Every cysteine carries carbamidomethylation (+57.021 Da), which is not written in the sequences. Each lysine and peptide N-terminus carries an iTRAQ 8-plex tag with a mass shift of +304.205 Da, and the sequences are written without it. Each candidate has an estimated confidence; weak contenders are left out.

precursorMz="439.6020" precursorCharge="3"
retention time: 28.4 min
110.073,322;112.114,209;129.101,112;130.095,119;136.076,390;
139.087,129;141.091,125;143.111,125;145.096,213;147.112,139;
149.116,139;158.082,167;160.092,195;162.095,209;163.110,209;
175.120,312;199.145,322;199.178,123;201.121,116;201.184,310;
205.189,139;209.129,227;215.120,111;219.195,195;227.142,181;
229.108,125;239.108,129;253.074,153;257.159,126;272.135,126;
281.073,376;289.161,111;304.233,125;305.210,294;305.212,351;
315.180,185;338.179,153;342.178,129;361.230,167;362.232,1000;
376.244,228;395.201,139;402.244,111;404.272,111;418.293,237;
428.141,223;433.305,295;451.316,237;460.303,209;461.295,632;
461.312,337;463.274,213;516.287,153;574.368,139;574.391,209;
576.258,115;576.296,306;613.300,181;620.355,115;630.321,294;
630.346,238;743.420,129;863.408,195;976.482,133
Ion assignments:
y1	175.120
y2-NH3	272.135
y2	289.161
cleaved tag	305.212
int. INN	342.178
b1	362.232
y3	402.244
a2	433.305
b2	461.295
y4	516.287
b3	574.391
y5-NH3	613.300
y5	630.321
y6	743.420
Proposed peptides: {"GVLINNINR": "99%"}
Mods: only the fixed ones
Elemental formula: C50[13C]7H101N18[15N]O16
Bonds covered: 8 of 8
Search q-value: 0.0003
Protein match: Eukaryotic translation initiation factor 2 subunit 1 (EIF2S1, A0ABI8AB23)
Neutral mass: 1315.784 Da
Residues whose order the peaks leave open: none

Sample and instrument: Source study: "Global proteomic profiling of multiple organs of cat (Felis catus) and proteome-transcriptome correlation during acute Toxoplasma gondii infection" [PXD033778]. The sample comes from Felis catus. Conditions of this sample: time: 7 days post-infection. The peptides result from digestion with trypsin. Recorded on TripleTOF 5600.